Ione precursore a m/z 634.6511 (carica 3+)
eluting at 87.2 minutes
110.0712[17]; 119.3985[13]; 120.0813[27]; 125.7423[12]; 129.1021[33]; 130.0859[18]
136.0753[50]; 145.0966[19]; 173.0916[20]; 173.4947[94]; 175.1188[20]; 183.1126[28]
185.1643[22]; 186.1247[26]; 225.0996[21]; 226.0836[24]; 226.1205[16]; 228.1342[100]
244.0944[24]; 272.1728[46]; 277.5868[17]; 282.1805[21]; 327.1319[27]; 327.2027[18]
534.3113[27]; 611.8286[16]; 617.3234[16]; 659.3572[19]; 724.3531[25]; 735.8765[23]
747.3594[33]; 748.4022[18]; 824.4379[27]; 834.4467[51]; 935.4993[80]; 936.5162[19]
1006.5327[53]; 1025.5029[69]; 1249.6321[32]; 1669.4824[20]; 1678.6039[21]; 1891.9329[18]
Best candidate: INVYYNEATGGK(+58.01)YVPR
Confidence: 0.70
Precursor neutral mass: 1900.931 Da
Assignments: 228.1342 [b2]; 935.4993 [y8]; 1006.5327 [y9]; 834.4467 [y7]; 136.0753 [immonium Y]; 272.1728 [y2]; 1249.6321 [y11]; 534.3113 [y4]; 186.1247 [y3 2+]; 175.1188 [y1]; 327.2027 [b3]

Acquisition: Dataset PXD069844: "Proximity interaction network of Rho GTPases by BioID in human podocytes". The sample under study is from Homo sapiens. Conditions of this sample: material: immortalized podocytes, streptavidin pulldown. Protease: trypsin. Acquisition instrument: Orbitrap Fusion.